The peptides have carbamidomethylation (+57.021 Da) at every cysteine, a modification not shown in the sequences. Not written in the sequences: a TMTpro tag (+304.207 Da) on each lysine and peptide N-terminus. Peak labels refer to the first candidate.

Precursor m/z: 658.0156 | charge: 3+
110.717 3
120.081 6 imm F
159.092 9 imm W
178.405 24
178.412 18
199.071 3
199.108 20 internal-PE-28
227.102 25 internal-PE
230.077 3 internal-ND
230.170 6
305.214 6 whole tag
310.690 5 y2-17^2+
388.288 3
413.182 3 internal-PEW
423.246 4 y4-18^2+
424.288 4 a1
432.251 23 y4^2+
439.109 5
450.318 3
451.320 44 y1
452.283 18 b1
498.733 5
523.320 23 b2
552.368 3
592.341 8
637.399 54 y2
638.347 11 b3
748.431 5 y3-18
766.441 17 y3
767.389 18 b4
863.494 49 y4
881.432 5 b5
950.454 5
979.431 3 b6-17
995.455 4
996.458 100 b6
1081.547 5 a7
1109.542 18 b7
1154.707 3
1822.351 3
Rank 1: FAS[+27.9949]ENDLPEWK 0.90
Calculated mass: 1971.0235 Da; Matched intensity: 84%; Backbone bonds with an ion: 10 of 10; Organism: Homo sapiens; Neutral mass: 1971.025 Da

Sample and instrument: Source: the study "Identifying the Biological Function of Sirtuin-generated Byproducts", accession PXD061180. Sample species: Homo sapiens. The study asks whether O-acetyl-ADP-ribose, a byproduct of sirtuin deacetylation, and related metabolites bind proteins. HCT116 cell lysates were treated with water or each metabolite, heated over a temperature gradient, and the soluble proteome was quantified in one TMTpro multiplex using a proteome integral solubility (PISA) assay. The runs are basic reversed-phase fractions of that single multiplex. Sample conditions: strain: HCT116; material: cell lysate; extract: soluble fraction after 48-58 °C heat gradient; multiplexed treatments: water control, O-acetyl-ADP-ribose, ADP-ribose, nicotinamide, NAD, AMP (1 mM each). The digesting enzyme was trypsin. The spectra come from Orbitrap Fusion Lumos, and fragmentation was by HCD.